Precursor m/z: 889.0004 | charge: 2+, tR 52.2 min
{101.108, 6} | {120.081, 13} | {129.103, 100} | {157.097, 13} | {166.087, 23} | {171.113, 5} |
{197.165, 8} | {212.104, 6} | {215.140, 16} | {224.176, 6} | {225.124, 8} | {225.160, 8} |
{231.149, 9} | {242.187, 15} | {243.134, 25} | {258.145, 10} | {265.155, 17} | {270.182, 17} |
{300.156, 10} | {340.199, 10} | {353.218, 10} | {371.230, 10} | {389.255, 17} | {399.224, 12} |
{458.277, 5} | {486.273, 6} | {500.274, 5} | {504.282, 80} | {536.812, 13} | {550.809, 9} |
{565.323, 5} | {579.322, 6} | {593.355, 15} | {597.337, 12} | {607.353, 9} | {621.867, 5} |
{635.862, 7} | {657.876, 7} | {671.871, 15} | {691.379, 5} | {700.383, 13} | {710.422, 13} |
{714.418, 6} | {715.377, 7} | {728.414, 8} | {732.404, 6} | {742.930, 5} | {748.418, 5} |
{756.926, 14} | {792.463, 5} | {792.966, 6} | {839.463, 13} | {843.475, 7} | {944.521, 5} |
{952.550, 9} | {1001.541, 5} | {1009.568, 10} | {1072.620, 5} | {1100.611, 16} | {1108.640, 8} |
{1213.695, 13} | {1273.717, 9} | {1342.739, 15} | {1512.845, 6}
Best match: KLFDPNKTGVIELGVF
ID confidence: firm, 99%
Elemental formula: C84H133N19O23
Precursor mass error: +2.3 ppm
Bonds covered: 13 of 15
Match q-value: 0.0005
Source protein: EF-hand domain-containing protein (A0A1I8GCD0)
Residues: 43-58
Taxon: Macrostomum lignano
Residues the ladder does not order: K1-L2, P5-N6
Peaks accounted for: a1 101.108, imm. F 120.081, int(GV-CO) 129.103, int(GV) 157.097, y1 166.087, int(LG) 171.113, int(PN) 212.104, int(IE-CO) 215.140, b2-H2O 224.176, int(IE-H2O) 225.124, b2-NH3 225.160, b2 242.187, int(IE) 243.134, int(TGV) 258.145, y2 265.155, int(GVI) 270.182, int(ELG) 300.156, int(PNK) 340.199, int(TGVI) 371.230, b3 389.255, int(GVIE) 399.224, b4-H2O 486.273, b4 504.282, b10^2 550.809, int(PNKTGV) 597.337, b11^2 607.353, b12^2 671.871, b6 715.377, b13^2 728.414, b14-NH3^2 748.418, b14^2 756.926, b7 843.475, b8 944.521, b9 1001.541, a10 1072.620, b10 1100.611, b11 1213.695, y12 1273.717, b12 1342.739, b14 1512.845

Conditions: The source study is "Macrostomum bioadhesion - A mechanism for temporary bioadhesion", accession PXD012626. Sample organism: Macrostomum lignano. Sample details: strain: DV1; material: tail tissue; extract: deglycosylated. Digestion protease: Lys-N. Mass spectrometer Q Exactive, fragmentation HCD.